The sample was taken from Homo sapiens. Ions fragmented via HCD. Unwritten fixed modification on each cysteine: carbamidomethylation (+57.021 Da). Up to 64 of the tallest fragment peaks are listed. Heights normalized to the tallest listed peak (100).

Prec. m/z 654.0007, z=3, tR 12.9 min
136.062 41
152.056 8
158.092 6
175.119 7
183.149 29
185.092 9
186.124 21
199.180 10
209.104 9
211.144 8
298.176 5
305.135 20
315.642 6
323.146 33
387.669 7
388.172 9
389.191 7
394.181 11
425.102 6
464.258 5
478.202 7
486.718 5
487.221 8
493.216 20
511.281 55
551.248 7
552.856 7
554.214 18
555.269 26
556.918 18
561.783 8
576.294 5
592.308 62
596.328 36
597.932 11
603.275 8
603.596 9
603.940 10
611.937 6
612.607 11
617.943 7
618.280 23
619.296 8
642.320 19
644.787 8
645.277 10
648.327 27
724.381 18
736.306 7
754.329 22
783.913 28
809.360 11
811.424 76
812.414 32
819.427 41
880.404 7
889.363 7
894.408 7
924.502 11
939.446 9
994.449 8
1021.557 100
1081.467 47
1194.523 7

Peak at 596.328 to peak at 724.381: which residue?
Peak-to-peak difference 128.053; matches glutamine (Q), residue mass 128.059.

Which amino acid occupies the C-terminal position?
Arginine (R)

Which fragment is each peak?
158.092 -> a2; 175.119 -> y1; 183.149 -> int PI-CO; 186.124 -> int GK; 209.104 -> int AH; 211.144 -> int PI; 298.176 -> int PIS; 305.135 -> b3-H2O; 323.146 -> b3; 394.181 -> b4; 511.281 -> y10^2+; 554.214 -> b5; 592.308 -> y17^3+; 596.328 -> y6; 648.327 -> prec-NH3^3+; 724.381 -> y7; 754.329 -> b7; 783.913 -> y15^2+; 811.424 -> y8; 819.427 -> y16^2+; 924.502 -> y9; 939.446 -> b9; 1021.557 -> y10

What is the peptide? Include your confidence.
  NAHACVTGKPISQGGIHGR (prob. 99%)